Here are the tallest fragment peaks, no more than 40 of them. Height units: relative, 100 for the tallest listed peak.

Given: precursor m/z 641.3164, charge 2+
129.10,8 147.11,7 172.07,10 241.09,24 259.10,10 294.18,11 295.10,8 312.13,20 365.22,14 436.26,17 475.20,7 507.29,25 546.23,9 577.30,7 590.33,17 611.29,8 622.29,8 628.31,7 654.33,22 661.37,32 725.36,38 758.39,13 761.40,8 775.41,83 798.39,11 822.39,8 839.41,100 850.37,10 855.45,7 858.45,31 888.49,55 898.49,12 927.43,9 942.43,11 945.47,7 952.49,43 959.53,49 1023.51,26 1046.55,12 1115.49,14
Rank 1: NGSALNAM[Oxidation]AAAFK - 0.99
Modified residues: oxidation on M8 | Elemental formula: C54H88N16O18S | Theoretical neutral mass: 1280.6183 Da | Backbone bonds with an ion: 11 of 12 | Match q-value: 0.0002 | Neutral mass: 1280.618 Da | Order taken from the database: N1-G2
Peaks accounted for:
y1+	147.11
y2+	294.18
y3+	365.22
y4+	436.26
y5+	507.29
y6+	654.33
y7+	725.36
y8+	839.41
y9+	952.49
b2+	172.07
b3+	259.10
b7+	628.31
y1-H2O+	129.10
y6-CH4SO+	590.33
y7-CH4SO+	661.37
y8-CH4SO+	775.41
y8-NH3+	822.39
y9-CH4SO+	888.49
y10-CH4SO+	959.53
b3-H2O+	241.09
b4-H2O+	312.13

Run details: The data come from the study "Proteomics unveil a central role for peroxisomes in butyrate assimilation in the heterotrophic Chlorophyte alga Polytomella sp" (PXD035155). The analysed material came from Polytomella sp. SAG 198.80. Experimental condition: strain: SAG 198.80; material: cells; medium: HAP medium with acetate (1 gC/L); time: exponential growth phase. Digestion protease: trypsin. Measured on Q Exactive HF.